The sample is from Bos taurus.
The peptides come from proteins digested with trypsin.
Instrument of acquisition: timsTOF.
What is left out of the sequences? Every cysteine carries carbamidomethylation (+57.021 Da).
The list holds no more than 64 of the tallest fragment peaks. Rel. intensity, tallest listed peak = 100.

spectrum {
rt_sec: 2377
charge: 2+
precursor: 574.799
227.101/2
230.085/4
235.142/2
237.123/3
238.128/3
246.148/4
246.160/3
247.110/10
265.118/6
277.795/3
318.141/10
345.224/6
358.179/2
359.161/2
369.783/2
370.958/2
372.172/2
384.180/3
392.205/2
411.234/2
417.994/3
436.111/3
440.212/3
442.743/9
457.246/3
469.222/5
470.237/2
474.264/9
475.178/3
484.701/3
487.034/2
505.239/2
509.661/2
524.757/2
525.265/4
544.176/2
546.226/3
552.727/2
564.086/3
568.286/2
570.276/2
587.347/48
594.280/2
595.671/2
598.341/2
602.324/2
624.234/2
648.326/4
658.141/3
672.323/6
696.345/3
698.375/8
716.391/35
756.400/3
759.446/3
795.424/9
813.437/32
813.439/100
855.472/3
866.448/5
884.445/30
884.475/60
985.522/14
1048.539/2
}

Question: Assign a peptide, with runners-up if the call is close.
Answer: YTAPELEVAR
How sure: very strong
Alternative assignments: none close

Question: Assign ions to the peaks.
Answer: 246.160 y2+, 345.224 y3+, 474.264 y4+, 587.347 y5+, 716.391 y6+, 813.439 y7+, 884.475 y8+, 442.743 y8++, 985.522 y9+, 265.118 b2+, 457.246 y4-NH3+, 698.375 y6-H2O+, 795.424 y7-H2O+, 247.110 b2-H2O+, 318.141 b3-H2O+, 237.123 a2+, 227.101 PE internal, 372.172 ELE internal